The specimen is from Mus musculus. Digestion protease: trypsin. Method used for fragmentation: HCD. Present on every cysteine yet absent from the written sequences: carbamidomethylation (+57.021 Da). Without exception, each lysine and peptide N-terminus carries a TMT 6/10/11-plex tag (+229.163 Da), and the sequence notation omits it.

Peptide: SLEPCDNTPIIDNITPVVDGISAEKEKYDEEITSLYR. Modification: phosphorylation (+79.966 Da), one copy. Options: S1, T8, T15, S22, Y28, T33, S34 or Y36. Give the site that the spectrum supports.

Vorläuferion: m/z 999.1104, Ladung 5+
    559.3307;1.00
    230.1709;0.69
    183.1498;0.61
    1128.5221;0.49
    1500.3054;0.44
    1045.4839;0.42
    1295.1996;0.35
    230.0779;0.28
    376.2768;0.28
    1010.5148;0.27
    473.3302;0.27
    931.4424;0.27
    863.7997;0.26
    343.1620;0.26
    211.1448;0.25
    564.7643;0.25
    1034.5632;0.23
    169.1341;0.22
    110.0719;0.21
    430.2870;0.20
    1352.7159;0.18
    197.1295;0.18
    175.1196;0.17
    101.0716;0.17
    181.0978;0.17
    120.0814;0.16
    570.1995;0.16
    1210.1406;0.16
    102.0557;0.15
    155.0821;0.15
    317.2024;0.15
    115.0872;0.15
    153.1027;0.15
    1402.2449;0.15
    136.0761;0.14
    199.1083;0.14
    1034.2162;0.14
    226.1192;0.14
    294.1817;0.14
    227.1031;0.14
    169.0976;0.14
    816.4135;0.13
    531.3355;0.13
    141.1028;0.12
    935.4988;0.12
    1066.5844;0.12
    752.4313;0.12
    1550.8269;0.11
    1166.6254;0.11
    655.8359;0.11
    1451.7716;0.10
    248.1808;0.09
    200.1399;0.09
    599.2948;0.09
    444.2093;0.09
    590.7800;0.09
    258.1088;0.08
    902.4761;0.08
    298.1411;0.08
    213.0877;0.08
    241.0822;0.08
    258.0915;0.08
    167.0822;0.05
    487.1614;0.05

Position of the modification: T8. Written out: SLEPCDNT(ph)PIIDNITPVVDGISAEKEKYDEEITSLYR. What is seen for b3 at 559.3307, b6 at 931.4424 and b7 at 1045.4839 fits T8 and does not fit S1. When tested against y23^3 at 1034.2162 and y23^2 at 1550.8269, the placement at T8 holds and the placement at T15 does not. Looking at y18^3 at 863.7997, y18^2 at 1295.1996 and y22^2 at 1500.3054, the match is with T8, not with S22.

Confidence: 98%
Fragment annotation:
175.1196,y1
752.4313,y6
1010.5148,y8
1066.5844,y13^2
1166.6254,y15^2
1210.1406,y16^2
1295.1996,y18^2
863.7997,y18^3
1352.7159,y19^2
1402.2449,y20^2
1451.7716,y21^2
1500.3054,y22^2
1550.8269,y23^2
1034.2162,y23^3
317.2024,b1
430.2870,b2
559.3307,b3
816.4135,b5
931.4424,b6
1045.4839,b7
1128.5221,b8-H3PO4
531.3355,a3
169.1341,int(PV-CO)
181.0978,int(TP-H2O)
183.1498,int(PI-CO)
197.1295,int(PV)
199.1083,int(TP)
211.1448,int(PI)
227.1031,int(EP)
230.0779,int(DN)
258.0915,int(PC)
343.1620,int(IDN)
444.2093,int(DNIT)
487.1614,int(PCDN)
102.0557,immonium E
136.0761,immonium Y
230.1709,intact tag